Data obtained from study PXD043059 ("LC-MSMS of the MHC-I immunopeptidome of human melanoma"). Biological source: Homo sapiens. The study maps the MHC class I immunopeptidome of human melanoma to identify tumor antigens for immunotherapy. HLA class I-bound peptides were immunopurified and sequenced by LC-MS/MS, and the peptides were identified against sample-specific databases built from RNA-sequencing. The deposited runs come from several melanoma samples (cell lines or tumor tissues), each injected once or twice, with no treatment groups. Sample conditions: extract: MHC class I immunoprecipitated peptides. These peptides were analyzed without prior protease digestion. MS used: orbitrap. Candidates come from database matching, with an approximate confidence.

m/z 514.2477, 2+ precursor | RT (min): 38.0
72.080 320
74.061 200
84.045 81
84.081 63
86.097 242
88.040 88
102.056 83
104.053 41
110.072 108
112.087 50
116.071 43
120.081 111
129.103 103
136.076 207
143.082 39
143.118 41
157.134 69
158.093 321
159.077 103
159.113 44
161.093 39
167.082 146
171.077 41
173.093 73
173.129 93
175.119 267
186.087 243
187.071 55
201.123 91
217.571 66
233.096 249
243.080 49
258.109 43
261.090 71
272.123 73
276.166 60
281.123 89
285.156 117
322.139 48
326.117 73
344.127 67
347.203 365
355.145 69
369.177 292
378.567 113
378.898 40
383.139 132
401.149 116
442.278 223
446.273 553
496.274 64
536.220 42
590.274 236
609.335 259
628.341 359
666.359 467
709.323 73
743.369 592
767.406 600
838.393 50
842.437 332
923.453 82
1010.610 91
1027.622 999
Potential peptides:
1) EMTGYVATR [0.99]
Modifications: none | Elemental formula: C43H70N12O15S | Mass error: +0.4 ppm | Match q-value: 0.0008 | Measured neutral mass: 1026.481 Da
Peaks accounted for:
72.080 320 imm(V)
74.061 200 imm(T)
84.045 81 imm(E-H2O)
84.081 63 ?
86.097 242 ?
88.040 88 ?
102.056 83 a(1)+
104.053 41 imm(M)
110.072 108 ?
112.087 50 imm(R-NH3)
116.071 43 ?
120.081 111 ?
129.103 103 ?
136.076 207 imm(Y)
143.082 39 ?
143.118 41 ?
157.134 69 ?
158.093 321 y(1)-NH3+
159.077 103 ?
159.113 44 ?
161.093 39 ?
167.082 146 ?
171.077 41 ?
173.093 73 ?
173.129 93 ?
175.119 267 y(1)+
186.087 243 ?
187.071 55 ?
201.123 91 ?
217.571 66 ?
233.096 249 a(2)+
243.080 49 b(2)-H2O+
258.109 43 ?
261.090 71 b(2)+
272.123 73 ?
276.166 60 y(2)+
281.123 89 ?
285.156 117 ?
322.139 48 internal TGY
326.117 73 ?
344.127 67 b(3)-H2O+
347.203 365 y(3)+
355.145 69 ?
369.177 292 ?
378.567 113 ?
378.898 40 ?
383.139 132 ?
401.149 116 b(4)-H2O+
442.278 223 ?
446.273 553 y(4)+
496.274 64 ?
536.220 42 ?
590.274 236 ?
609.335 259 y(5)+
628.341 359 ?
666.359 467 y(6)+
709.323 73 ?
743.369 592 ?
767.406 600 y(7)+
838.393 50 ?
842.437 332 ?
923.453 82 ?
1010.610 91 ?
1027.622 999 ?